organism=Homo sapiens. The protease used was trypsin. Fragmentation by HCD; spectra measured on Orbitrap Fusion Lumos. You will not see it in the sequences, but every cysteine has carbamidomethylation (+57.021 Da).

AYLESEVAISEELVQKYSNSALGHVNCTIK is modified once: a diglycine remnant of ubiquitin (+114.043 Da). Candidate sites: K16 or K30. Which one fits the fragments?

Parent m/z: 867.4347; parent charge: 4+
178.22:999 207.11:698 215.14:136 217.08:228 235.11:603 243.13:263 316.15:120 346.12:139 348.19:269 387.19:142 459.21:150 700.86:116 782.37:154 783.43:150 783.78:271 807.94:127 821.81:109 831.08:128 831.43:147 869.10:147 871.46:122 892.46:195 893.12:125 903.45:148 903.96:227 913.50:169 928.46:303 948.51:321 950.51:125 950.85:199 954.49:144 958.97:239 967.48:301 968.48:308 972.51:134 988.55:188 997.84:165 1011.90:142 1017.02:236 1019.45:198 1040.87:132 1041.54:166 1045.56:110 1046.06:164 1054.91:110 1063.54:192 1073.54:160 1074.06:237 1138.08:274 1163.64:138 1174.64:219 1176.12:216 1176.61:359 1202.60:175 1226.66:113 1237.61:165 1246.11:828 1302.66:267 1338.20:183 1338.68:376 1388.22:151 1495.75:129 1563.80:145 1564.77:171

The modification is on K16: AYLESEVAISEELVQK(+114.04)YSNSALGHVNCTIK. Ion evidence (y14^2 at 782.37, y8 at 928.46 and y9 at 1041.54) fits K16, not K30.

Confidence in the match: almost certain
Fragment matches:
207.11	a2
215.14	internal TI
217.08	internal ES
235.11	b2
243.13	internal LE
316.15	internal SEV
346.12	internal ESE
348.19	b3
387.19	internal SEVA
459.21	internal LESE
700.86	y13^2
782.37	y14^2
831.08	y21^3
871.46	y7
892.46	y23^3
903.45	y15^2
903.96	y15^2+i
928.46	y8
958.97	y16-17^2
967.48	y16^2
968.48	y25^3
1017.02	y17^2
1041.54	y9
1063.54	b10
1073.54	y18^2
1138.08	y19^2
1202.60	y20^2
1237.61	y21-17^2
1246.11	y21^2
1302.66	y22^2
1338.20	y23^2
1495.75	y26^2